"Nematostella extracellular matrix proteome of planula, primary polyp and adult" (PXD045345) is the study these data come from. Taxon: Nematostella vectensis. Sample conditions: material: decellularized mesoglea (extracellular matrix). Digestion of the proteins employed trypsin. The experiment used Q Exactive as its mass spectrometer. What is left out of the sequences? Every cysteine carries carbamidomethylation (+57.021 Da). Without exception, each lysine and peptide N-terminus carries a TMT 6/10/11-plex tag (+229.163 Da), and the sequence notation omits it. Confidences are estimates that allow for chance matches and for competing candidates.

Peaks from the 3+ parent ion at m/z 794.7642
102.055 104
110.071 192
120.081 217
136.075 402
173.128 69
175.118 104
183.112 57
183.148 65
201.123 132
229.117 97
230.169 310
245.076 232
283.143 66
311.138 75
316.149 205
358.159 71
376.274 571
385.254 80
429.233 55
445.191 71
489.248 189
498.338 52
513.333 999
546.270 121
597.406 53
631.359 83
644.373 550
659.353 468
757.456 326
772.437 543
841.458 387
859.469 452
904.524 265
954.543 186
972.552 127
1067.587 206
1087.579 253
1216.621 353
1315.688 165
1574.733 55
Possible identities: {"SGDGLLSIDEVYFLMHK": "confident, 99%"}
Formula: C103[13C]8H174N22[15N]2O31S; Calculated mass: 2381.2707 Da; Precursor error: +0.0 ppm; Explained intensity: 95%; Bond coverage: 14 of 16; Measured neutral mass: 2381.271 Da; Order taken from the database: S1-D3
Peak identities: 102.06 is Imm-E, 110.07 is Imm-H, 120.08 is Imm-F, 136.08 is Imm-Y, 173.13 is internal LS-CO, 183.11 is internal LS-H2O, 201.12 is internal LS, 229.12 is internal ID, 230.17 is whole tag, 245.08 is internal DE, 283.14 is internal YF-CO, 311.14 is internal YF, 316.15 is internal SID, 358.16 is internal IDE, 376.27 is y1, 429.23 is internal LSID, 445.19 is internal SIDE, 489.25 is b3, 513.33 is y2, 546.27 is b4, 631.36 is a5, 644.37 is y3, 659.35 is b5, 757.46 is y4, 772.44 is b6, 841.46 is b7-H2O, 859.47 is b7, 904.52 is y5, 954.54 is b8-H2O, 972.55 is b8, 1067.59 is y6, 1087.58 is b9, 1216.62 is b10, 1315.69 is b11